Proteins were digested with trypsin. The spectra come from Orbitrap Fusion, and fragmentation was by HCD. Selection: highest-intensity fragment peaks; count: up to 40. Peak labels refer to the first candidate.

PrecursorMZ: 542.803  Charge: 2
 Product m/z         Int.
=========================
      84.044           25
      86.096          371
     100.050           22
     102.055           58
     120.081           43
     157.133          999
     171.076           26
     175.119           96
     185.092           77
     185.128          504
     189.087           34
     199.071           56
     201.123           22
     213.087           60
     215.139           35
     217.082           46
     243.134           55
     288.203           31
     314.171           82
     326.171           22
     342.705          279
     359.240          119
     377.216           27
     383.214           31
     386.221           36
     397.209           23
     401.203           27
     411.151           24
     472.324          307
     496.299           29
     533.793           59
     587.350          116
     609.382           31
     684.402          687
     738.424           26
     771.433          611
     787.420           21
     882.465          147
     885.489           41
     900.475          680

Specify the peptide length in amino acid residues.
10 residues long.

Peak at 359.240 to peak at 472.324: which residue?
They sit 113.084 apart, and that matches leucine or isoleucine (L/I) (residue mass 113.084).

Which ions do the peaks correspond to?
175.119 = y1 +R, 288.203 = y2 +L, 359.240 = y3 +A, 472.324 = y4 +I, 587.350 = y5 +D, 684.402 = y6 +P, 342.705 = y6^2, 771.433 = y7 +S, 386.221 = y7^2, 900.475 = y8 +E, 185.128 = b2 +AL, 314.171 = b3 +E, 401.203 = b4 +S, 377.216 = y7-18^2, 882.465 = y8-18, 157.133 = a2, 533.793 = p-18^2, 185.092 = int. SP, 189.087 = int. ES-28, 199.071 = int. ES-18, 213.087 = int. PD, 215.139 = int. LE-28, 217.082 = int. ES, 243.134 = int. LE, 326.171 = int. PDI, 397.209 = int. PDIA, 84.044 = E-18 immonium, 86.096 = L/I immonium, 102.055 = E immonium

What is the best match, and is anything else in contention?
1. ALESPDIALR | 0.99

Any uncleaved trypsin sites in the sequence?
No site was missed.

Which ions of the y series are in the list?
y1, y2, y3, y4, y5, y6, y7 and y8.